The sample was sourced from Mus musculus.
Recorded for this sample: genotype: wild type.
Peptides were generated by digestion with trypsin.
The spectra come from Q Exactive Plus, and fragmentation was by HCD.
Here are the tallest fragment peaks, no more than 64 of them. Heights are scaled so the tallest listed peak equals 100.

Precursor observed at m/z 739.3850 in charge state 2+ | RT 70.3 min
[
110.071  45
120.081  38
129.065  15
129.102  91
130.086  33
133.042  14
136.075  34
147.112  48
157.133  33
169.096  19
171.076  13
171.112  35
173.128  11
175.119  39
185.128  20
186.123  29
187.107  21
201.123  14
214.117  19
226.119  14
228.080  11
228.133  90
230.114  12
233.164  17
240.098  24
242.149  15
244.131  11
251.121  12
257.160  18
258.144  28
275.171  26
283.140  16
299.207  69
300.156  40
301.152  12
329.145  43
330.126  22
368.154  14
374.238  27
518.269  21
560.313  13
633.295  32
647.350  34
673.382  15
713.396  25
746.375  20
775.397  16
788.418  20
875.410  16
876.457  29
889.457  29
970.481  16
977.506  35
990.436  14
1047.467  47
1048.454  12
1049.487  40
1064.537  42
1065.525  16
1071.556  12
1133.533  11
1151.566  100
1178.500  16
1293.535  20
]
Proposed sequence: IGGVSSTTQSWVQK 99%
Modified residues: none; Chemical formula: C64H104N18O22; Theoretical neutral mass: 1476.7573 Da; Mass error: -1.2 ppm; Explained intensity: 40%; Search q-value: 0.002; Species: Mus musculus
Peak assignments:
[
110.071  45 ?
120.081  38 ?
129.065  15 ?
129.102  91 y(1)-H2O
130.086  33 y(1)-NH3
133.042  14 ?
136.075  34 ?
147.112  48 y(1)
157.133  33 ?
169.096  19 ?
171.076  13 ?
171.112  35 b(2)
173.128  11 ?
175.119  39 ?
185.128  20 ?
186.123  29 ?
187.107  21 ?
201.123  14 ?
214.117  19 internal-GGV
226.119  14 internal-GVS-H2O
228.080  11 ?
228.133  90 b(3)
230.114  12 ?
233.164  17 ?
240.098  24 ?
242.149  15 ?
244.131  11 internal-GVS
251.121  12 ?
257.160  18 y(2)-H2O
258.144  28 y(2)-NH3
275.171  26 y(2)
283.140  16 ?
299.207  69 ?
300.156  40 ?
301.152  12 internal-GGVS
329.145  43 ?
330.126  22 ?
368.154  14 ?
374.238  27 y(3)
518.269  21 ?
560.313  13 y(4)
633.295  32 ?
647.350  34 y(5)
673.382  15 ?
713.396  25 ?
746.375  20 ?
775.397  16 ?
788.418  20 ?
875.410  16 ?
876.457  29 y(7)
889.457  29 ?
970.481  16 ?
977.506  35 y(8)
990.436  14 ?
1047.467  47 ?
1048.454  12 ?
1049.487  40 ?
1064.537  42 y(9)
1065.525  16 ?
1071.556  12 ?
1133.533  11 ?
1151.566  100 y(10)
1178.500  16 ?
1293.535  20 ?
]